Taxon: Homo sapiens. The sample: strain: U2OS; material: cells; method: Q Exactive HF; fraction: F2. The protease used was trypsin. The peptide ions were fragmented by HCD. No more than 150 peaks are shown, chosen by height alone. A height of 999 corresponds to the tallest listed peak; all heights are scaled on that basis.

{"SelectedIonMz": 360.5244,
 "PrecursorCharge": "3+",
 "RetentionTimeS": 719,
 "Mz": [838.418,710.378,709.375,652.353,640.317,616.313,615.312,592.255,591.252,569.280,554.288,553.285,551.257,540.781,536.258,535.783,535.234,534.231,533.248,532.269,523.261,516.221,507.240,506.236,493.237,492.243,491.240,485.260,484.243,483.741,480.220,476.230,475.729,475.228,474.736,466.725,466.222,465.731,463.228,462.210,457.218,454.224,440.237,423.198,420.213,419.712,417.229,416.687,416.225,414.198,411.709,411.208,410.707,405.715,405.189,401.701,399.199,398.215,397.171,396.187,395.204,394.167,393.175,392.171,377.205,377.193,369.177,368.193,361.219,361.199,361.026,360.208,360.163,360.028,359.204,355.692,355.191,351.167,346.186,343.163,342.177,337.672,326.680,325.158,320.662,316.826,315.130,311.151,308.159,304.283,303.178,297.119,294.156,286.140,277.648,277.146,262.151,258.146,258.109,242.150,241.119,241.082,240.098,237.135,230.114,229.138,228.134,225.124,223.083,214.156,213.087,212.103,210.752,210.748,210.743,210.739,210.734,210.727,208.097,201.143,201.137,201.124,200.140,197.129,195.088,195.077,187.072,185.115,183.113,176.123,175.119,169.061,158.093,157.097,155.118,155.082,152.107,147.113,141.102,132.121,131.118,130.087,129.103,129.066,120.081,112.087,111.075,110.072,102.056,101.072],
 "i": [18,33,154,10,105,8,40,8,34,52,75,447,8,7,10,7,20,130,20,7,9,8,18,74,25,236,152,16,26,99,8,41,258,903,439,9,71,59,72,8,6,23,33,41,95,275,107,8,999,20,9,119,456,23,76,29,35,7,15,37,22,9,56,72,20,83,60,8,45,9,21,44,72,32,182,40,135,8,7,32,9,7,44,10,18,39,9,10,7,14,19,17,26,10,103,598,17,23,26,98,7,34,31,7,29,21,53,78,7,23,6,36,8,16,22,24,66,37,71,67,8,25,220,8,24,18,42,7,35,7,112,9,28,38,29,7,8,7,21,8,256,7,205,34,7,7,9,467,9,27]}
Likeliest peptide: LQEGVHGPSR, very high, 99%
Formula: C45H74N16O15
Monoisotopic mass: 1078.5520 Da
Precursor mass error: -0.5 ppm
Matched intensity: 66%
Protein match: Peroxisome proliferator-activated receptor gamma coactivator-related protein 1 (PPRC1, Q5VV67)
Location: 1279-1288
Observed mass: 1078.551 Da
Residues whose order the peaks leave open: G7-P8
Interpreted peaks: 101.072: Imm-Q; 102.056: Imm-E; 110.072: Imm-H; 111.075: Imm-H M+1; 112.087: Imm-R-NH3; 129.103: internal GV-CO; 155.082: internal GP; 157.097: internal GV; 158.093: y1-NH3; 169.061: internal EG-H2O; 175.119: y1; 176.123: y1 M+1; 187.072: internal EG; 195.088: internal HG; 214.156: a2; 225.124: b2-NH3; 230.114: internal QE-CO; 237.135: internal VH; 240.098: internal QE-H2O; 242.150: b2; 258.109: internal QE; 262.151: y2; 277.146: y5++; 277.648: y5++ M+1; 286.140: internal EGV; 294.156: internal GVH; 297.119: internal QEG-H2O; 315.130: internal QEG; 326.680: y6++; 342.177: y3-NH3; 346.186: y7-H2O++; 355.191: y7++; 355.692: y7++ M+1; 398.215: y4-H2O; 399.199: y4-NH3; 410.707: y8-H2O++; 411.208: y8-H2O++ M+1; 411.709: y8-H2O++ M+2; 414.198: internal QEGV; 416.225: y4; 417.229: y4 M+1; 419.712: y8++; 420.213: y8++ M+1; 423.198: internal EGVH; 474.736: y9-H2O++; 475.228: y9-NH3++; 475.729: y9-NH3++ M+1; 476.230: y9-NH3++ M+2; 483.741: y9++; 484.243: y9++ M+1; 536.258: y5-NH3; 553.285: y5; 554.288: y5 M+1; 652.353: y6; 709.375: y7; 710.378: y7 M+1; 838.418: y8